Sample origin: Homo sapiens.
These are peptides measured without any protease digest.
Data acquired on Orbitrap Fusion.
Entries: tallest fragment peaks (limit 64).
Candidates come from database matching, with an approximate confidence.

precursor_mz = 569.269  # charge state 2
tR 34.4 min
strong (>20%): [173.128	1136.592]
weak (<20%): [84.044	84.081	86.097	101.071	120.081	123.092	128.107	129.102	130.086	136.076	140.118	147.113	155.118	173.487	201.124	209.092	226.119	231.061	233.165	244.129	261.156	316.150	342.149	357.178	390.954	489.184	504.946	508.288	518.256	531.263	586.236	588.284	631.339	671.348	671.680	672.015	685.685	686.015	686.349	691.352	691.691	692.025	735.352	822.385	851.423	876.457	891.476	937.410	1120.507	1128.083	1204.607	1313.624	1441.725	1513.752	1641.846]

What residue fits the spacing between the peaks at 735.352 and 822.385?
The difference is 87.033, which corresponds to serine (S), residue mass 87.032.

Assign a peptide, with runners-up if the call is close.
SLDSFGGRNQG (firm)

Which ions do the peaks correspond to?
y_5 531.263
y_6 588.284
y_7 735.352
y_8 822.385
y_9 937.410
b_2 201.124
b_3 316.150
a_2 173.128
immonium Q-NH3 84.044
immonium L/I 86.097
immonium Q 101.071
immonium F 120.081

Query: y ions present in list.
y5, y6, y7, y8 and y9.

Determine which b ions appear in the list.
b2 and b3.

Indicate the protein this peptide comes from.
DBIRD complex subunit ZNF326 (ZNF326, Q5BKZ1), residues 118 to 128.